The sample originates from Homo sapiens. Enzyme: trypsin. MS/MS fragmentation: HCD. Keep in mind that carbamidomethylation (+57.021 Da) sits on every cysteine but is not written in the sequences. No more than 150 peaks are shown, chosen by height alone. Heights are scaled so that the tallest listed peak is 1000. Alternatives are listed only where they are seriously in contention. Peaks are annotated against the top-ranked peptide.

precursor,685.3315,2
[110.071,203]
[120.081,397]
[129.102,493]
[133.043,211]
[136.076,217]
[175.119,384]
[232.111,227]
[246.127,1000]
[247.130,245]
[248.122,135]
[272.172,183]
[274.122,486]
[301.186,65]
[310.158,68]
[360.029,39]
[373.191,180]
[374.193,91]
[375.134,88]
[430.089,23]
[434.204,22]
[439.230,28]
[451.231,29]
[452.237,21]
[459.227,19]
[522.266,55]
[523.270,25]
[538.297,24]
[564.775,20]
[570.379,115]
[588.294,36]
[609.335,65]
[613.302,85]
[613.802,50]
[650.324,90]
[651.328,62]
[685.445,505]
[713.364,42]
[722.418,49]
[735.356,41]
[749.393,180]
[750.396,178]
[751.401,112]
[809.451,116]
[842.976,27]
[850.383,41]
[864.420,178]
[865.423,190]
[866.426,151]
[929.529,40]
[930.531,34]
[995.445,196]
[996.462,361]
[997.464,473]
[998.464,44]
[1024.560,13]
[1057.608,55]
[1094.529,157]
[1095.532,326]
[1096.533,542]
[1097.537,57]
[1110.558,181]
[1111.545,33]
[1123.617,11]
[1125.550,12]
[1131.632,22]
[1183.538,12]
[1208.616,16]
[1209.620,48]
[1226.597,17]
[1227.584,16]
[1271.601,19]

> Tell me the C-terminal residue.
R, arginine.

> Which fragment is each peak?
175.12 [y(1)+ +R], 439.23 [y(3)+ +YT], 538.30 [y(4)+ +V], 609.34 [y(5)+ +A], 722.42 [y(6)+ +I], 809.45 [y(7)+ +S], 1110.56 [y(9)+ +DW], 1209.62 [y(10)+ +V], 375.13 [b(3)+ +CVD], 133.04 [a(1)+], 232.11 [a(2)+], 136.08 [imm(Y)]

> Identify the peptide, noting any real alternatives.
CVDWSIAVYTR (very strong)